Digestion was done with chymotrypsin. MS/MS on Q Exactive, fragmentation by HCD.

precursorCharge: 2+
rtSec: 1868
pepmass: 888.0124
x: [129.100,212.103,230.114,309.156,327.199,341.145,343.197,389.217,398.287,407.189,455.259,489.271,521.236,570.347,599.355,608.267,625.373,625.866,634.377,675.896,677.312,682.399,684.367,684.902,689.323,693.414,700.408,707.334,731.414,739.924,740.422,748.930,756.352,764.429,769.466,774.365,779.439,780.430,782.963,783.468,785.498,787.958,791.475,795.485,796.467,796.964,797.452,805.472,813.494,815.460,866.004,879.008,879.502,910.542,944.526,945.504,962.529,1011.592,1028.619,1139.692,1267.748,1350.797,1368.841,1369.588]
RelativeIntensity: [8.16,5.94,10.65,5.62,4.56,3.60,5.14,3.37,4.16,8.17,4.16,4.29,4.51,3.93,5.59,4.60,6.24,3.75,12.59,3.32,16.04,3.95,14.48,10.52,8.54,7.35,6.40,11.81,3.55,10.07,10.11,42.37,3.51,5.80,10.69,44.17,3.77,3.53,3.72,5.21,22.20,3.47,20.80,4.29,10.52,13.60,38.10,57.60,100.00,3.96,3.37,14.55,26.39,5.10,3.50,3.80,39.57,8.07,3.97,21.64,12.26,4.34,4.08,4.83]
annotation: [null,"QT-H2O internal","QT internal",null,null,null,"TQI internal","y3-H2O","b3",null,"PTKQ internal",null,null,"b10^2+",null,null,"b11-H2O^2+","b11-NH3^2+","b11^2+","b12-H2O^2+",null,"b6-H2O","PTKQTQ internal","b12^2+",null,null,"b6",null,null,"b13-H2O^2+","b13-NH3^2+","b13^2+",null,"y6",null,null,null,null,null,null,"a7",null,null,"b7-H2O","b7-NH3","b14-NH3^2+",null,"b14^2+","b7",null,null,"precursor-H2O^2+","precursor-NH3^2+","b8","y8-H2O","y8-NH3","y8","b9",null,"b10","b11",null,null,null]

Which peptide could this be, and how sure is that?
{"IKRNSTIPTKQTQIF": "99%"}

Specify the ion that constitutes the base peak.
The peak at m/z 813.494 is the ion b7, which here means the first 7 residues (IKRNSTI), charge 1+.

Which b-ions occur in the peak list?
b3, b6, b7, b8, b9, b10, b11, b12, b13 and b14.

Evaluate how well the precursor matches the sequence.
The calculated m/z comes out at 888.0123, for an error of +0.1 ppm.